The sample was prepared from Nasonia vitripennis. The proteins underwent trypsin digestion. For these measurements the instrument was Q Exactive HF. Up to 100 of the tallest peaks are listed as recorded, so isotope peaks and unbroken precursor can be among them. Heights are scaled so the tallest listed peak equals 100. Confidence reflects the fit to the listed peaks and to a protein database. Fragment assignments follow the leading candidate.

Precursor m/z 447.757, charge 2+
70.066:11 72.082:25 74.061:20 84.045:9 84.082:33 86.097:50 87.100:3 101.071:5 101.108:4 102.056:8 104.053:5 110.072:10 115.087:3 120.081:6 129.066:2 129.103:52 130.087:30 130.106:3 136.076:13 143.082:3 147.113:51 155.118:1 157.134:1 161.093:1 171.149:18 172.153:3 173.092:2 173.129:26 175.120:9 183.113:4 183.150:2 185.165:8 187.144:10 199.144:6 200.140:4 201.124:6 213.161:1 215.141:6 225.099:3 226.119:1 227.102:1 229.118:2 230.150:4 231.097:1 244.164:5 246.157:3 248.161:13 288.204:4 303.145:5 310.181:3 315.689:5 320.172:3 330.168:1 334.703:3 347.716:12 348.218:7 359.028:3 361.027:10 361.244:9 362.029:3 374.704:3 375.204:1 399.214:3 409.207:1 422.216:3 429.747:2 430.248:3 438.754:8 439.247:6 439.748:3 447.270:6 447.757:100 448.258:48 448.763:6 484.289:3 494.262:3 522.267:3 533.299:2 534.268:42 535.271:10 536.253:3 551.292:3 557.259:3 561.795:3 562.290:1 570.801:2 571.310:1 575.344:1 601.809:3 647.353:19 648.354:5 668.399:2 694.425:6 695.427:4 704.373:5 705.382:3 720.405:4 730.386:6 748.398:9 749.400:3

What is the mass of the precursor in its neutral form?
893.499 Da, the result of (m/z minus 1.00728) times 2.

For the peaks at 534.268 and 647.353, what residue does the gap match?
The separation is 113.085, consistent with leucine or isoleucine (L/I) at residue mass 113.084.

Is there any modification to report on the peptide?
Modifications to report: none.

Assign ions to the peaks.
447.757 (precursor++); 129.103 (y1-H2O); 147.113 (y1); 86.097 (L/I immonium); 448.258 (precursor++ isotope); 534.268 (b4); 84.082 (K-NH3 immonium); 130.087 (y1-NH3); 72.082 (V immonium); 74.061 (T immonium); 647.353 (b5); 248.161 (y2); 136.076 (Y immonium); 535.271 (b4 isotope); 187.144 (int. LT-CO); 361.244 (y3); 748.398 (b6); 438.754 (precursor-H2O++); 201.124 (int. DL-CO); 215.141 (int. LT); 439.247 (precursor-NH3++); 448.763 (precursor++ 2nd isotope); 730.386 (b6-H2O); 648.354 (b5 isotope); 303.145 (b2-NH3); 230.150 (y2-H2O); 720.405 (a6); 101.108 (K immonium); 484.289 (int. RVDL); 130.106 (y1-H2O isotope); 749.400 (b6 isotope); 320.172 (b2); 439.748 (precursor-NH3++ isotope); 374.704 (b6++); 87.100 (L/I immonium isotope); 229.118 (int. DL); 375.204 (b6++ isotope); 575.344 (y5); 330.168 (int. DLT)

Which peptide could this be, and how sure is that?
YRVDLTK
Chance of being right: 95%

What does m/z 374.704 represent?
The signal at m/z 374.704 is annotated b6++: the first 6 residues (YRVDLT), charge 2+.